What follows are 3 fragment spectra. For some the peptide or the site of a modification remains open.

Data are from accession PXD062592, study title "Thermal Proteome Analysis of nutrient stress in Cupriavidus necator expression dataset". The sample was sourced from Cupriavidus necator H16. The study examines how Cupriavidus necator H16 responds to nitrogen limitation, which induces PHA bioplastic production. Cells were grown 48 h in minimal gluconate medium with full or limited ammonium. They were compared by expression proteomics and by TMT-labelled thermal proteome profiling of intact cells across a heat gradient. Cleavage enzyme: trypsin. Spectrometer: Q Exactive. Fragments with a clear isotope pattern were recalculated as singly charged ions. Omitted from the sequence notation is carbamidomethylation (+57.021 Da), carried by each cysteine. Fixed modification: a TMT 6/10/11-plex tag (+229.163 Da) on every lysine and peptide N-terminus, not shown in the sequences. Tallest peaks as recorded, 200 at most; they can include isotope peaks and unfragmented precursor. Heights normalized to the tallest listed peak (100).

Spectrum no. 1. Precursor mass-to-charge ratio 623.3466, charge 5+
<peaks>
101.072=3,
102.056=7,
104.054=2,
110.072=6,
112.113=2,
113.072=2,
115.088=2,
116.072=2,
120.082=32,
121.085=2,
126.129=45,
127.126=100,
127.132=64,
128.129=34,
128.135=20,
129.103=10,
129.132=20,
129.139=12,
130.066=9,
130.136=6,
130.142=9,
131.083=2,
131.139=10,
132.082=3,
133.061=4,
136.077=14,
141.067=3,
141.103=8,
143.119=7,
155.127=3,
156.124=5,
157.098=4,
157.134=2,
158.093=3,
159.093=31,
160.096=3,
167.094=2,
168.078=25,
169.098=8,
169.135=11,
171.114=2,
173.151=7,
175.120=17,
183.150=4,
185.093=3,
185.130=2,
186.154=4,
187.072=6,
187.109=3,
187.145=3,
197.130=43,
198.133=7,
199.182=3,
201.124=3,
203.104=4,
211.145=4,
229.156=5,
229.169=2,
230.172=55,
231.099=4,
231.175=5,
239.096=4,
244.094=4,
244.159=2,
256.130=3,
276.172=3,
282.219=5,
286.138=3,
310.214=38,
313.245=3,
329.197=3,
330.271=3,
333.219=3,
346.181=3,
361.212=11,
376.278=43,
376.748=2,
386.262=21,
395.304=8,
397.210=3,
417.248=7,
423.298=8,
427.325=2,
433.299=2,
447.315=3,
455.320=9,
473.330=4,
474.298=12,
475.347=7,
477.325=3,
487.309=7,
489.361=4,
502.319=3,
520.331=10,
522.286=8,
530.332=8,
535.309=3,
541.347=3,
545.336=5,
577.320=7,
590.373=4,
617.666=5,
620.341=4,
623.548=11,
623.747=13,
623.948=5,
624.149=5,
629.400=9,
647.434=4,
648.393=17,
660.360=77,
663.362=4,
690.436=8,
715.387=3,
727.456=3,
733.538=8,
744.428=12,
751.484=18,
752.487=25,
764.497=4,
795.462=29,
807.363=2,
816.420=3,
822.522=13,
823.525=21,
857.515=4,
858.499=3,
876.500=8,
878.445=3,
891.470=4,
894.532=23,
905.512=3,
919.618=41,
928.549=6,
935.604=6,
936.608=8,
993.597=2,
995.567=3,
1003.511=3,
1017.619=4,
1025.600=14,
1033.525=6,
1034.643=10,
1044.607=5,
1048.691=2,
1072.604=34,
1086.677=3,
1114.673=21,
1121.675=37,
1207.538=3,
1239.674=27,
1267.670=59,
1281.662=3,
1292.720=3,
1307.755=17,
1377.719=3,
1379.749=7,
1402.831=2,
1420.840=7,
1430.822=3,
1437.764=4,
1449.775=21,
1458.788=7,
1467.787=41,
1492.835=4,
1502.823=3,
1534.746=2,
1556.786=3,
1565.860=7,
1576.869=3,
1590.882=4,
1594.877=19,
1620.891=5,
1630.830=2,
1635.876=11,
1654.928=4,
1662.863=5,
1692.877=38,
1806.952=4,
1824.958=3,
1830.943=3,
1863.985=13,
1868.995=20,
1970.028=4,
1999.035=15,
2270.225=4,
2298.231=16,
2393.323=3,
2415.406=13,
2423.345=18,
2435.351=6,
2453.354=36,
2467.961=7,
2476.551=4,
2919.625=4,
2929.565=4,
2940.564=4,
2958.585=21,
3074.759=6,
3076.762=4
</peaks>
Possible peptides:
1. MLADPKPASLGDIWSDWKK and a calcium ion in place of two protons (+37.947 Da), position not fixed by the fragments (0.90)
Identified fragments:
- y1, 376.278
- y2, 733.538
- y3, 919.618
- y4, 1034.643
- y5, 1121.675
- y6, 1307.755
- y7, 1420.840
- y9, 1630.830
- y11, 1830.943
- y13, 1999.035
- y15, 2453.354
- b1, 361.212
- b2, 474.298
- b3, 545.336
- b4, 660.360
- b6, 1114.673
- b12, 1692.877
- y4-NH3, 1017.619
- y7-H2O, 1402.831
- y8-NH3, 1556.786
- y15-H2O, 2435.351
- a1, 333.219
- a6, 1086.677
- int(PAS), 256.130
- int(LADP), 397.210
- int(PKPASL), 823.525
- imm M, 104.054
- imm W, 159.093
- whole tag, 230.172
- tag reporter, 126.129
- tag reporter, 127.126
- tag reporter, 127.132
- tag reporter, 128.129
- tag reporter, 128.135
- tag reporter, 129.132
- tag reporter, 129.139
- tag reporter, 130.136
- tag reporter, 130.142
- tag reporter, 131.139
- imm W M+1, 160.096
- whole tag M+1, 231.175

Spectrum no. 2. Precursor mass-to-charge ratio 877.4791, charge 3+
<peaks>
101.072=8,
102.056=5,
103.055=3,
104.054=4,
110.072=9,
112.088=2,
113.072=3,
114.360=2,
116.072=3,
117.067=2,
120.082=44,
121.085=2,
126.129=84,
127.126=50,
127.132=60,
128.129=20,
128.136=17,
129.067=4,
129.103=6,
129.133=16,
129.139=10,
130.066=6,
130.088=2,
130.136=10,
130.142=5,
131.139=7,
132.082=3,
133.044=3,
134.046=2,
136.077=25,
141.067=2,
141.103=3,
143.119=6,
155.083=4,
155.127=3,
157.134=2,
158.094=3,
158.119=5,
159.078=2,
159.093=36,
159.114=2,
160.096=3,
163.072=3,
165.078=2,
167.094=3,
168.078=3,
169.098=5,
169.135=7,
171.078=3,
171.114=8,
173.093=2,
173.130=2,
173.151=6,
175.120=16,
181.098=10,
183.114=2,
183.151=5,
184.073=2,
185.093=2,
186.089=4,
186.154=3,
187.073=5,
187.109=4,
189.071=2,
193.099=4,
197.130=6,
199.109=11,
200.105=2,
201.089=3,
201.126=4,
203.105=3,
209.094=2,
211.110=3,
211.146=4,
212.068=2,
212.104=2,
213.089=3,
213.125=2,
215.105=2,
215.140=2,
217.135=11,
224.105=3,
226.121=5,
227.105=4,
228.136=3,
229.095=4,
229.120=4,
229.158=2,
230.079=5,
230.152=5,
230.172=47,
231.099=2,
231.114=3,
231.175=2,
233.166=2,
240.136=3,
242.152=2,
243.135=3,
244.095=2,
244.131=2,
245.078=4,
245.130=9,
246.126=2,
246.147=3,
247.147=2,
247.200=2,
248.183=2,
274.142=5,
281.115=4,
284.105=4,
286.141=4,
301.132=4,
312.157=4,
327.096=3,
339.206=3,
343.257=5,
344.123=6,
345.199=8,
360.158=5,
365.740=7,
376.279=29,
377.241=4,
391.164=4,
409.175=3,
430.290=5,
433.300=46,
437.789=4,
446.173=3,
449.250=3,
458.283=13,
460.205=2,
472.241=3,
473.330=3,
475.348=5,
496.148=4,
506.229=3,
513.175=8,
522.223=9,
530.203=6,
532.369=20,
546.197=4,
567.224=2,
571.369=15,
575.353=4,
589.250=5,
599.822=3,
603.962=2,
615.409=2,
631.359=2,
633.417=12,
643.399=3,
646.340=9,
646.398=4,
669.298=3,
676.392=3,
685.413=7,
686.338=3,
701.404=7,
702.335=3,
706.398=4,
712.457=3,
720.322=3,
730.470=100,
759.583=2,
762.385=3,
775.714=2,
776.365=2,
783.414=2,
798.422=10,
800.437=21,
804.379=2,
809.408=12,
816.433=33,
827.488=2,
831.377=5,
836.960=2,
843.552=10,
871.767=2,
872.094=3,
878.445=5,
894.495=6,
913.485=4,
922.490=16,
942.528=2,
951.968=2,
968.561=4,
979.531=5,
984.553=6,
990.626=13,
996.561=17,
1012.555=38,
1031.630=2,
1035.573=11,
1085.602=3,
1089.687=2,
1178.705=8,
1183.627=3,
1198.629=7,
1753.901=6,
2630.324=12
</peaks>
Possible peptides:
1. DLINDPVW[+15.9949]NNDVFLPTVGK (0.35)
2. DLINDP[+15.9949]VWNNDVFLPTVGK (0.30)
The doubt is over which residue is modified.
Identified fragments (first sequence):
- y1, 376.279
- y2, 433.300
- y3, 532.369
- y4, 633.417
- y5, 730.470
- y5 2+, 365.740
- y6, 843.552
- y7, 990.626
- y8, 1089.687
- b1, 345.199
- b2, 458.283
- b3, 571.369
- b4, 685.413
- b5, 800.437
- b7, 996.561
- b8, 1198.629
- y4-H2O, 615.409
- y5-H2O, 712.457
- b5-NH3, 783.414
- b7-NH3, 979.531
- a2, 430.290
- a7, 968.561
- int(PV-CO), 169.135
- int(PT-CO), 171.114
- int(TV-CO), 173.130
- int(PT-H2O), 181.098
- int(TV-H2O), 183.114
- int(LP-CO), 183.151
- int(DP-CO), 185.093
- int(DV-CO), 187.109
- int(PV), 197.130
- int(PT), 199.109
- int(TV), 201.126
- int(LP), 211.146
- int(DP), 213.089
- int(DV), 215.105
- int(IN), 228.136
- int(NN), 229.095
- int(ND), 230.079
- int(VF), 247.147
- int(DPV), 312.157
- int(NND), 344.123
- int(W[+15.9949]NND), 546.197
- imm F, 120.082
- imm W, 159.093
- whole tag, 230.172
- tag reporter, 126.129
- tag reporter, 127.126
- tag reporter, 127.132
- tag reporter, 128.129
- tag reporter, 128.136
- tag reporter, 129.133
- tag reporter, 129.139
- tag reporter, 130.136
- tag reporter, 130.142
- tag reporter, 131.139
- imm F M+1, 121.085
- imm W M+1, 160.096
- whole tag M+1, 231.175

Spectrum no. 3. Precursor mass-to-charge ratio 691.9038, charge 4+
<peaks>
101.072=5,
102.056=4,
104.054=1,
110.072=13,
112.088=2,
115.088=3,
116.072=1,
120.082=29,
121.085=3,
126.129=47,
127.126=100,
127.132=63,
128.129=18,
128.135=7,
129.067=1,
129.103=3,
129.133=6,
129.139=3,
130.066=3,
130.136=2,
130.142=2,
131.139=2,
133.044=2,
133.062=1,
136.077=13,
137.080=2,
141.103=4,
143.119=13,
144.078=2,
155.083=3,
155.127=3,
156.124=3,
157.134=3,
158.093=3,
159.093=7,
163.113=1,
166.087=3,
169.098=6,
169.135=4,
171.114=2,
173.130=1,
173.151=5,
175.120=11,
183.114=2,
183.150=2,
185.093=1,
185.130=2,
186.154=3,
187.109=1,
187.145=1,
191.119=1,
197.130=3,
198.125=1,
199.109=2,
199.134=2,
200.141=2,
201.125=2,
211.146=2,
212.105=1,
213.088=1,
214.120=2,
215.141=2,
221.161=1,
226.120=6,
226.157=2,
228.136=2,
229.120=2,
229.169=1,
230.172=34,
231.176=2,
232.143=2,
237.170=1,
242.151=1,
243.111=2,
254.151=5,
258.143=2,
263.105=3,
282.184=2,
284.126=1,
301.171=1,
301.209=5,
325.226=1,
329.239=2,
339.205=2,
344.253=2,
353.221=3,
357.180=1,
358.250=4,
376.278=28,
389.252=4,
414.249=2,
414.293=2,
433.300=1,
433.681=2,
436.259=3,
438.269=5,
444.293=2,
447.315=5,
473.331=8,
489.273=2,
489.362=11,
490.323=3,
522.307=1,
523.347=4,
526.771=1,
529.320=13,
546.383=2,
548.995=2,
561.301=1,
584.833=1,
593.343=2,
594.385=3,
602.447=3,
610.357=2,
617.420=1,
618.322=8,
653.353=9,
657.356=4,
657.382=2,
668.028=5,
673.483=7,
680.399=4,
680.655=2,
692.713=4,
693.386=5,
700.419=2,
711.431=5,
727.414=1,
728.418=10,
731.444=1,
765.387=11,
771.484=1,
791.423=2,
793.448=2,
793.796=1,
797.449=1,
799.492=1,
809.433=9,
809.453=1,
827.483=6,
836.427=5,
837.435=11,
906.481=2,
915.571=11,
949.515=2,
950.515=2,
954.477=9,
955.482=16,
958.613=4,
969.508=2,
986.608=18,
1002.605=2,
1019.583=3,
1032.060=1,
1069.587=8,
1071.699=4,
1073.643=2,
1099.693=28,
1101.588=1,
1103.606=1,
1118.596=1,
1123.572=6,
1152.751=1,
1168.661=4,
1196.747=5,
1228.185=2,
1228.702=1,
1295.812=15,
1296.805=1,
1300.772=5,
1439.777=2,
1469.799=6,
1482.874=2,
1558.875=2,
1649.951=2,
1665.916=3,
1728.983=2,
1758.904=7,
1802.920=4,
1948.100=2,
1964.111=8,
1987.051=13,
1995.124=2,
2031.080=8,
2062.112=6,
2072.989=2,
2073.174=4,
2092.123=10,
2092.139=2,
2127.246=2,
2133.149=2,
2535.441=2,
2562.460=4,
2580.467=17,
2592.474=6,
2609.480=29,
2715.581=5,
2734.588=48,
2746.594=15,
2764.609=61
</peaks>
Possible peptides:
1. QKAEALPVPQLSAFDALLK with a calcium ion in place of two protons (+37.947 Da); the site is not settled (0.90)
Identified fragments:
- y1, 376.278
- y2, 489.362
- y3, 602.447
- y4, 673.483
- y11, 1469.799
- y13, 1665.916
- b2 2+, 358.250
- b4, 915.571
- b5, 986.608
- b6, 1099.693
- b7, 1196.747
- b8, 1295.812
- b15, 2092.123
- y5-NH3, 809.433
- a5, 958.613
- a6, 1071.699
- prec, 2764.609
- int(ALP), 282.184
- int(PQL), 339.205
- imm Q, 101.072
- imm E, 102.056
- imm F, 120.082
- whole tag, 230.172
- tag reporter, 126.129
- tag reporter, 127.126
- tag reporter, 127.132
- tag reporter, 128.129
- tag reporter, 128.135
- tag reporter, 129.133
- tag reporter, 129.139
- tag reporter, 130.136
- tag reporter, 130.142
- tag reporter, 131.139
- imm F M+1, 121.085
- whole tag M+1, 231.176
- b8 M+1, 1296.805